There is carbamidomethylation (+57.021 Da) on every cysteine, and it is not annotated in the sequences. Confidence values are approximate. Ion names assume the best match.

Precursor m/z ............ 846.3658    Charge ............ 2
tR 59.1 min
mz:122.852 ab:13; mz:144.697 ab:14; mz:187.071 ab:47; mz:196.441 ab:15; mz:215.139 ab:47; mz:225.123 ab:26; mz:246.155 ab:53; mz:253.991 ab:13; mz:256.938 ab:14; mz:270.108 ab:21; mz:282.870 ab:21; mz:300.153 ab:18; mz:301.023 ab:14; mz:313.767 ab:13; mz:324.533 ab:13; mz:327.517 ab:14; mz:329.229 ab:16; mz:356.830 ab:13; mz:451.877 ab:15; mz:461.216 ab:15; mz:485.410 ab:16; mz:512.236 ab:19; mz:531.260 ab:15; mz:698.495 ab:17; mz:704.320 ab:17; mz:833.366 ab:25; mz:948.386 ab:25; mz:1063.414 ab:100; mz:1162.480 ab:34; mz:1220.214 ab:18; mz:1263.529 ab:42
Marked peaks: 246.16 y2, 704.32 y6, 833.37 y7, 948.39 y8, 1063.41 y9, 1162.48 y10, 1263.53 y11, 300.15 b3, 225.12 b2-H2O, 512.24 b5-H2O, 215.14 a2, 187.07 int. GE
Top candidate: ELGETVDDEDDLDAR
Confidence: 99%
Modified residues: none; Formula: C67H106N18O33; Calculated mass: 1690.7170 Da; Precursor mass error: +0.0 ppm; Backbone bonds with an ion: 8 of 14; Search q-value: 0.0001; Protein: General vesicular transport factor p115 (USO1, A0A671WMY0); Taxon: Sparus aurata

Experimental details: Sample organism: Sparus aurata. Conditions of this sample: material: skin mucus; treatment: hypoxia. Enzyme: trypsin. What were the spectra measured on? Q Exactive.